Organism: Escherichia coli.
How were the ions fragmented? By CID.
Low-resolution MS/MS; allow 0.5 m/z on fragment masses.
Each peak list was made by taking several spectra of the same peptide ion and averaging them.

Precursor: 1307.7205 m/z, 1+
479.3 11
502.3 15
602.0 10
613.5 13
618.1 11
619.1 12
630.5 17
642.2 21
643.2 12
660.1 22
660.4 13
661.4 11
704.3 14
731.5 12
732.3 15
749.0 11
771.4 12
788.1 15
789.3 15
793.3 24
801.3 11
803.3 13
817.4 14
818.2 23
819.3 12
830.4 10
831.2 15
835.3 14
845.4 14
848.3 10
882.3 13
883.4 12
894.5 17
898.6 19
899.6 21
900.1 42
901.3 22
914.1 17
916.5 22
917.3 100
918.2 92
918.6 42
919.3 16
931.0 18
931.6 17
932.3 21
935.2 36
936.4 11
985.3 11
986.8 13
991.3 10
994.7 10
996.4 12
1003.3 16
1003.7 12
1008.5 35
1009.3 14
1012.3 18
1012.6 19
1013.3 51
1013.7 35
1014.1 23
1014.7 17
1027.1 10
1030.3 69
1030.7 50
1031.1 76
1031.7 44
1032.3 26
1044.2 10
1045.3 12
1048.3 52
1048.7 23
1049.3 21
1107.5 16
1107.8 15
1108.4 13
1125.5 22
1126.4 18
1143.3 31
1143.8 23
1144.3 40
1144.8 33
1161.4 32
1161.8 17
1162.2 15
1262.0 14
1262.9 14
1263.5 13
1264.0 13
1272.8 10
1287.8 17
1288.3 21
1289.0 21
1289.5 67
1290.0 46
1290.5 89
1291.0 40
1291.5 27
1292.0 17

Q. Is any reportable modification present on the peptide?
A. No, there is none to report.

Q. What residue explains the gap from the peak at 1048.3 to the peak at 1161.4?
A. Gap of 113.1 observed, consistent with residue mass 113.1 for leucine or isoleucine (L/I).

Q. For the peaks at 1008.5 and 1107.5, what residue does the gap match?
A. The residue mass of valine (V) is 99.1, which matches the gap of 99.0.

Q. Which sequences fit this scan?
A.
1. SLVNTYQEILK - 0.99

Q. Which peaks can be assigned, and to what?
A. {"b6-H2O": 660.1, "y6": 793.3, "b8-H2O": 917.3, "b8": 935.2, "y8": 1008.5, "b9-H2O": 1030.3, "b9": 1048.3, "y9": 1107.5, "b10-H2O": 1143.3, "b10": 1161.4, "parent-H2O": 1289.5}

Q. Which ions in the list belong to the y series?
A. y6, y8 and y9.

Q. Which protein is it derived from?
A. Cytosol non-specific dipeptidase (pepD, P15288), residues 278 to 288.

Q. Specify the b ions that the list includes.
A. b8, b9 and b10.

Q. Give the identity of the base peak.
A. At m/z 917.3: b8-H2O, corresponding to the first 8 residues (SLVNTYQE), charge 1+ after loss of water.